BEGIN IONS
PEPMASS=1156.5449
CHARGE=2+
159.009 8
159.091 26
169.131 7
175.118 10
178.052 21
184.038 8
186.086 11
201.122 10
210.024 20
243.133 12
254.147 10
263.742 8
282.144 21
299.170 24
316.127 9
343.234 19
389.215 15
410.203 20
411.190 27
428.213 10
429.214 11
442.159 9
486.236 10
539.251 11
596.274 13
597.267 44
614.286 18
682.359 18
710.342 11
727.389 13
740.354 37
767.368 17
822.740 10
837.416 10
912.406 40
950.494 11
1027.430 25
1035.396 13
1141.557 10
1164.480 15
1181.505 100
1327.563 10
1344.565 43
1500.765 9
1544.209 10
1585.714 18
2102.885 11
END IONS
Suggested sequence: QGLEWIGAIYPGN(+0.98)GDTSYNQK
Confidence in the match: 99%
Could also be: none
Molecular formula: C103H150N26O35; Calculated mass: 2311.0757 Da; Precursor mass error: -0.2 ppm; Share of listed intensity explained: 72%; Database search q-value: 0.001; Source protein: Immunoglobulin heavy variable V1-12 (Ighv1-12, A0A0A6YXJ9); Species: Mus musculus; Residues whose order the peaks leave open: Q1-G2, G7-I9, P11-G12, G14-D15, T16-Y18, N19-K21
Annotation: y3 (389.215), y6 (740.354), y8 (912.406), y9 (1027.430), y11 (1181.505), y12 (1344.565), y15 (1585.714), b2 (186.086), b3 (299.170), b4 (428.213), b5 (614.286), y11-17 (1164.480), b3-17 (282.144), b4-18 (410.203), b4-17 (411.190), b5-18 (596.274), b5-17 (597.267), b6-17 (710.342), b7-17 (767.368), b8-18 (837.416), b9-18 (950.494), LE internal (243.133), EW internal (316.127), LEW internal (429.214), PGN(+0.98)GD internal (442.159), GLEW internal (486.236), W immonium (159.091)

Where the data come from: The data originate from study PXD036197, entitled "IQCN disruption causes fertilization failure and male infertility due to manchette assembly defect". Sample from Mus musculus. Experimental condition: strain: C57BL/6J; material: testis; time: 8 weeks of age; extract: calmodulin immunoprecipitation eluate. Cleavage enzyme: trypsin. The mass spectrometer used for acquisition was Q Exactive HF. Note that fragments of known charge are reported as if singly charged.